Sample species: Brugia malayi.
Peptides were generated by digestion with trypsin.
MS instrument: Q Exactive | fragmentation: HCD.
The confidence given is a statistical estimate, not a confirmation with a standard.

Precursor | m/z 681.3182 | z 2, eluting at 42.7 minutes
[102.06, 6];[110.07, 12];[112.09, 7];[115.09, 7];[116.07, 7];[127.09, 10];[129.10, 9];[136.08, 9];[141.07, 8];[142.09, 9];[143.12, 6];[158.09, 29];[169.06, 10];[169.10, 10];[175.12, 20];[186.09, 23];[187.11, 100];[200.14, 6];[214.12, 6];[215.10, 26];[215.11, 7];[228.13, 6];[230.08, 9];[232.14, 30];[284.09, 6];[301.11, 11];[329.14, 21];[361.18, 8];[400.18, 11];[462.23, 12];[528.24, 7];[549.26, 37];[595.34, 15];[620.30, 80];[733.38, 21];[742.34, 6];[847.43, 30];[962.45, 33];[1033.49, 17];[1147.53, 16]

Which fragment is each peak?
102.06 (imm E), 112.09 (imm R-17), 158.09 (y1-17), 175.12 (y1), 186.09 (internal NA), 187.11 (a2), 200.14 (internal NI-28), 214.12 (internal VN), 215.10 (b2), 215.11 (y2-17), 228.13 (internal NI), 230.08 (internal DN), 232.14 (y2), 301.11 (internal NAD), 329.14 (b3), 361.18 (y3), 400.18 (b4), 462.23 (y4), 549.26 (y5), 620.30 (y6), 733.38 (y7), 742.34 (b7), 847.43 (y8), 962.45 (y9), 1033.49 (y10), 1147.53 (y11)

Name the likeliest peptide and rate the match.
DVNADNIASTEGR (99%)